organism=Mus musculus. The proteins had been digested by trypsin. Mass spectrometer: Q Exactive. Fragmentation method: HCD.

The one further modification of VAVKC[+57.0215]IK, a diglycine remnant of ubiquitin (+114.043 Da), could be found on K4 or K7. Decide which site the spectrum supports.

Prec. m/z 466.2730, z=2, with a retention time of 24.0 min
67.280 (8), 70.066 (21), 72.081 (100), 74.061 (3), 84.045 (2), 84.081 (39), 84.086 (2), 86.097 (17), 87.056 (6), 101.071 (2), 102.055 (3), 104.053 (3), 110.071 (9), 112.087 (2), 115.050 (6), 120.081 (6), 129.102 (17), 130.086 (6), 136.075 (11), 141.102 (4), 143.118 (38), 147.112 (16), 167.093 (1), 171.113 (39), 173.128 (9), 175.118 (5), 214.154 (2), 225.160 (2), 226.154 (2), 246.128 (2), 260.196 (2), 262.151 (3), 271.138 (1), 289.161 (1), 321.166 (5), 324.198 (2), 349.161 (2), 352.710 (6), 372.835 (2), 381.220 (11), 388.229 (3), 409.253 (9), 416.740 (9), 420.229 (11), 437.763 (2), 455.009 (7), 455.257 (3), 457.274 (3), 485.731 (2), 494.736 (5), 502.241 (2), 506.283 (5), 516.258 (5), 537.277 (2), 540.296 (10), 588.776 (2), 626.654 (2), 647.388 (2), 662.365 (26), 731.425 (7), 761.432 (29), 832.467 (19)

The observation of y1+ at 147.112, y2+ at 260.196 and y3+ at 420.229 is consistent with K4 and inconsistent with K7. Site: K4. Peptide: VAVK[+114.0429]C[+57.0215]IK.

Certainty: good, 95%
Runners-up: VAVK[+114.0429]C[+57.0215]LK (speculative, 5%)
Fragment ions for the first candidate:
147.112  y1+
260.196  y2+
420.229  y3+
662.365  y4+
761.432  y5+
381.220  y5++
832.467  y6+
416.740  y6++
171.113  b2+
129.102  y1-H2O+
130.086  y1-NH3+
143.118  a2+
502.241  internal VK[+114.0429]C[+57.0215]
516.258  internal K[+114.0429]C[+57.0215]I
72.081  immonium V
84.081  immonium K-NH3
86.097  immonium L/I